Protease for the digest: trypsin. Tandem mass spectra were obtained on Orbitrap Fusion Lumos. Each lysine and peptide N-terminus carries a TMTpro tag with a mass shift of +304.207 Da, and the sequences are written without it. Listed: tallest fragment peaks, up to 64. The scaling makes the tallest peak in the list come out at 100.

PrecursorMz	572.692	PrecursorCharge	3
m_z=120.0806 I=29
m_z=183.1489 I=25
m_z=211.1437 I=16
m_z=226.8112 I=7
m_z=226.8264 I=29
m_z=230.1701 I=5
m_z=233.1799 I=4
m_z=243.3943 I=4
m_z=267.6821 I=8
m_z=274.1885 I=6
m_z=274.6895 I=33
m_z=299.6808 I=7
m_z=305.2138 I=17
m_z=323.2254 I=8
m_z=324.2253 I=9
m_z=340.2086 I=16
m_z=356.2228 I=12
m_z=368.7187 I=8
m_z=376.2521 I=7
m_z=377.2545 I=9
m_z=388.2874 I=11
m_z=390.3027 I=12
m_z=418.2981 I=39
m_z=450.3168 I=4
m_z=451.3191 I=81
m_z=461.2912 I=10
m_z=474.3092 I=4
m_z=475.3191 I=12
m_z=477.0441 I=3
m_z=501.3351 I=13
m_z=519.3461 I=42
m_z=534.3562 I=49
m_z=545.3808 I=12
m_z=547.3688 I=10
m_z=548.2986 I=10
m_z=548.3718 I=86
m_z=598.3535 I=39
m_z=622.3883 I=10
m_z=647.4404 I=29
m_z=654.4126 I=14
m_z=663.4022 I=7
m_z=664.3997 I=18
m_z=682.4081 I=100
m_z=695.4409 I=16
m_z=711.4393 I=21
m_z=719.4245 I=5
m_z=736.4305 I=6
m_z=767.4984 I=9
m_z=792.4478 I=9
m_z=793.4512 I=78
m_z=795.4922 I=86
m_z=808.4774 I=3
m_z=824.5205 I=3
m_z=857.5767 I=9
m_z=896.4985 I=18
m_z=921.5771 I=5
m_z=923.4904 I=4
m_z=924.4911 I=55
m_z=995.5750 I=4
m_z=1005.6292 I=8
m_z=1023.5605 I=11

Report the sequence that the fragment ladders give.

Charge 3+ and m/z 572.692 put the neutral mass of the precursor at 1715.054 Da.

y ladder from the C-terminus, baseline water + proton = 19.018:
y1 451.3191: +432.3013 = K(+304.21)
y2 598.3535: +147.0344 = M(+15.99)
y3 711.4393: +113.0858 = L/I
y4 824.5205: +113.0812 = L/I
y5 921.5771: +97.0566 = P
Taking the last y ion from MH+ leaves 794.48 = an unassigned stretch

b ions: N-terminus first, starting mass one proton (1.007):
b1 418.2981: +417.2908 = L/I with the terminal +304.21
b2 519.3461: +101.0480 = T
b3 682.4081: +163.0620 = Y
b4 795.4922: +113.0841 = L/I
b6 1005.6292: +210.1370 = a gap (could be L/I + P, in either order)
What remains between the final b ion and the whole peptide (MH+, less water)? 692.42 = an unassigned stretch

The sequence assigned to this spectrum is ITYLPIIM[+15.9949]K, and its computed mass is 1715.055 Da. Telling L from I takes more than these masses.

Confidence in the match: high, 99%
Peak identities: y1 (451.3191) | y2 (598.3535) | y2++ (299.6808) | y3 (711.4393) | y3++ (356.2228) | y4 (824.5205) | y5 (921.5771) | y5++ (461.2912) | b1 (418.2981) | b2 (519.3461) | b3 (682.4081) | b4 (795.4922) | b6 (1005.6292) | y2-CH4SO (534.3562) | y2-CH4SO++ (267.6821) | y3-CH4SO (647.4404) | y3-CH4SO++ (324.2253) | y5-CH4SO (857.5767) | b2-H2O (501.3351) | b3-H2O (664.3997) | a1 (390.3027) | a3 (654.4126) | a4 (767.4984) | LP-CO internal (183.1489) | LP internal (211.1437) | intact tag (305.2138)
Probable co-eluting peptide: LGFGGGMVFPK/3 at m/z 573.34, with b2 (475.3191) | y2 (548.3718) | b3 (622.3883) | y3 (695.4409) | b5 (736.4305) | b6 (793.4512) | b7 (924.4911) | b8 (1023.5605)